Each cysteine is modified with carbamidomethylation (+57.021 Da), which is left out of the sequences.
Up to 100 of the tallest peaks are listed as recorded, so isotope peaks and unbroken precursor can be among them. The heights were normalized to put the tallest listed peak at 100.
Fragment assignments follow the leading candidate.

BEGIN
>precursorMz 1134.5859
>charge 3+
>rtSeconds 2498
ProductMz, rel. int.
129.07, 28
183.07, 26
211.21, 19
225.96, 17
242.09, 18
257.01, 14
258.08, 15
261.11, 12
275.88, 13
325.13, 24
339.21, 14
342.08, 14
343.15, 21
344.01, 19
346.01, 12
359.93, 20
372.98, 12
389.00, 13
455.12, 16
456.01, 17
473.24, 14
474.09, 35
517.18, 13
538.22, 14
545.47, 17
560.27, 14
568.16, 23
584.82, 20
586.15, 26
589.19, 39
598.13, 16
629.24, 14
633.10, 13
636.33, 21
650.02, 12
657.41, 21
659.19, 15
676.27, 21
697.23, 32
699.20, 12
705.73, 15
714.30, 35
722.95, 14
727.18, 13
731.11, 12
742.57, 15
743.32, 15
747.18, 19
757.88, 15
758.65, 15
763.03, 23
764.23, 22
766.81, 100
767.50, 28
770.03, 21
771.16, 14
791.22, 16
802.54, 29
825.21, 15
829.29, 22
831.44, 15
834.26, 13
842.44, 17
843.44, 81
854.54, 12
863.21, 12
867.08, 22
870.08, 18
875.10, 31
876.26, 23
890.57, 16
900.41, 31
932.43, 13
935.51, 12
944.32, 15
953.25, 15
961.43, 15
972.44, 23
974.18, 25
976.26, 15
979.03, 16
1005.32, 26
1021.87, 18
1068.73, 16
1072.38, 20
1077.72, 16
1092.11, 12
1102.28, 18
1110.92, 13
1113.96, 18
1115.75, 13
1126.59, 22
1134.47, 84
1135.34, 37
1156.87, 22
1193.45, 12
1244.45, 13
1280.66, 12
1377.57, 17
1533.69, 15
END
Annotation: 359.93 [b3] | 455.12 [b4-H2O] | 568.16 [b5-H2O] | 586.15 [b5] | 589.19 [y5] | 659.19 [y6-NH3] | 676.27 [y6] | 697.23 [b6-NH3] | 705.73 [b12++] | 714.30 [b6] | 766.81 [y14++] | 770.03 [b13++] | 802.54 [y15++] | 843.44 [b14++] | 876.26 [y8] | 900.41 [b15++] | 932.43 [y17++] | 935.51 [b16++] | 1005.32 [y9]
Assignment: ETELLKPLNMIQQFLAPLTSEELSSQENAK
How sure: 98%
Formula: C149H245N37O51S | Intensity explained: 28% | Taxon: Drosophila melanogaster | Measured neutral mass: 3400.736 Da | Order taken from the database: E1-E3, P7-Q12, P17-E21, L23-S24, Q26-K30

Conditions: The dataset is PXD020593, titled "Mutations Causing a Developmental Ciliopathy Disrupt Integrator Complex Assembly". Species listed for the study: Drosophila melanogaster and Homo sapiens. Enzyme used for proteolysis: trypsin. MS/MS acquired on Orbitrap Fusion. MS2 resolution: low (0.5 m/z tolerance).